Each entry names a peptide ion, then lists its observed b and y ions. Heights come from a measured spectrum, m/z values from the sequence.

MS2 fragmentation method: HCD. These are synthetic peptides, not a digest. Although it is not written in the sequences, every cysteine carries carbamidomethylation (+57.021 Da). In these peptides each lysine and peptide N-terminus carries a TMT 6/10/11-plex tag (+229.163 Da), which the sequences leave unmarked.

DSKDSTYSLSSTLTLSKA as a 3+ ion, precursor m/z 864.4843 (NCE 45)
345.1971 41 b1
395.2472 5 b3(2+)
432.2292 10 b2
447.3128 39 y2
452.7607 100 b4(2+)
496.2767 22 b5(2+)
534.3448 67 y3
546.8005 37 b6(2+)
628.3322 39 b7(2+)
647.4290 30 y4
671.8482 58 b8(2+)
728.3902 10 b9(2+)
771.9062 12 b10(2+)
861.5607 10 y6
904.5140 17 b4
991.5460 4 b5
1092.5938 6 b6
1136.6724 3 y9
1255.6571 3 b7
1342.6891 4 b8

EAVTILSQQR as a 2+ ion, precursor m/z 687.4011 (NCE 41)
175.1190 95 y1
303.1775 11 y2
359.2128 74 b1
430.2499 67 b2
518.2681 16 y4
529.3184 64 b3
630.3660 100 b4
631.3522 43 y5
743.4501 56 b5
744.4363 26 y6
845.4839 23 y7
856.5341 18 b6
943.5662 7 b7
944.5524 15 y8
1015.5895 29 y9

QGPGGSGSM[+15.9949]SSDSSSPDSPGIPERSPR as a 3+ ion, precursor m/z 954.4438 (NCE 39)
175.1190 17 y1
258.1561 11 y4(2+)
272.1717 18 y2
358.2288 43 b1
359.2037 13 y3
371.2037 10 y6(2+)
415.2502 26 b2
427.7458 3 y7(2+)
456.2565 3 y8(2+)
504.7829 20 y9(2+)
512.3030 2 b3
515.3049 11 y4
548.2989 100 y10(2+)
569.3245 10 b4
626.3459 14 b5
644.3475 2 y5
654.3387 9 y12(2+)
697.8548 4 y13(2+)
713.3780 14 b6
741.4002 20 y6
770.3994 16 b7
784.8868 25 y15(2+)
854.4843 2 y7
857.4315 18 b8
885.9163 2 y17(2+)
911.5057 3 y8
929.4323 2 y18(2+)
1004.4669 2 b9
1008.5585 7 y9
1091.4989 1 b10
1095.5906 22 y10
1178.5309 2 b11
1307.6703 4 y12
1568.7664 3 y15

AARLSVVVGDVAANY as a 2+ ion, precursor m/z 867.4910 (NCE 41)
182.0812 3 y1
296.1241 3 y2
301.2073 2 b1
372.2444 1 b2
463.8029 8 b7(2+)
513.3371 5 b8(2+)
528.3455 2 b3
541.8478 4 b9(2+)
599.3613 100 b10(2+)
648.8955 12 b11(2+)
684.4141 8 b12(2+)
827.5300 3 b6
926.5984 3 b7
1025.6669 1 b8
1197.7153 13 b10

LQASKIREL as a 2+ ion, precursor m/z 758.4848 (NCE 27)
343.2543 86 b1
417.2456 13 y3
444.2974 10 y5(2+)
471.3128 37 b2
530.3297 10 y4
542.3500 16 b3
587.3613 17 y8(2+)
628.4162 72 b7(2+)
692.9374 100 b8(2+)
887.5876 9 y5
974.6196 16 y6
986.6399 9 b5
1045.6567 25 y7
1099.7240 11 b6
1173.7153 50 y8

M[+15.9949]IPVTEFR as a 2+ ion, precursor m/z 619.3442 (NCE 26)
322.1874 6 y2
490.2897 1 b2
587.3424 100 b3
748.3988 1 y6
916.5011 4 b6

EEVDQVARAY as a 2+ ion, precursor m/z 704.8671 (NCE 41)
182.0812 10 y1
253.1183 6 y2
359.2128 23 b1
409.2194 6 y3
480.2565 7 y4
488.2554 45 b2
578.8116 8 b8(2+)
579.3250 9 y5
587.3238 30 b3
702.3508 100 b4
707.3835 58 y6
822.4105 8 y7
830.4093 67 b5
921.4789 12 y8
929.4777 14 b6
1000.5148 10 b7
1050.5215 12 y9

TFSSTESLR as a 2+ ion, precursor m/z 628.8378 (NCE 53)
175.1190 100 y1
288.2030 10 y2
331.2179 45 b1
375.2350 15 y3
478.2863 20 b2
504.2776 2 y4
565.3184 17 b3
605.3253 1 y5
652.3503 11 b4
692.3574 2 y6
753.3980 3 b5
779.3893 1 y7
882.4406 2 b6

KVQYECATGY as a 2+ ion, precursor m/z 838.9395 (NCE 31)
182.0812 10 y1
239.1026 10 y2
340.1503 8 y3
411.1874 2 y4
553.8342 41 b5(2+)
571.2181 3 y5
587.4281 17 b1
633.8495 100 b6(2+)
669.3680 88 b7(2+)
686.4965 9 b2
719.8918 70 b8(2+)
748.4026 34 b9(2+)
814.5551 18 b3
977.6184 9 b4
1106.6610 19 b5
1266.6917 9 b6
1337.7288 7 b7
1438.7765 1 b8

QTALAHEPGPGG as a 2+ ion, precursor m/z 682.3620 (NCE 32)
230.1135 43 y3
287.1350 25 y4
358.2288 6 b1
384.1878 100 y5
426.2505 9 b6(2+)
459.2765 3 b2
490.7718 21 b7(2+)
513.2303 5 y6
530.3136 12 b3
539.2982 10 b8(2+)
567.8089 14 b9(2+)
616.3353 1 b10(2+)
643.3976 27 b4
644.8460 4 b11(2+)
714.4348 55 b5
721.3264 1 y8
851.4937 40 b6
905.4476 1 y10
980.5363 80 b7
1006.4952 1 y11
1134.6105 4 b9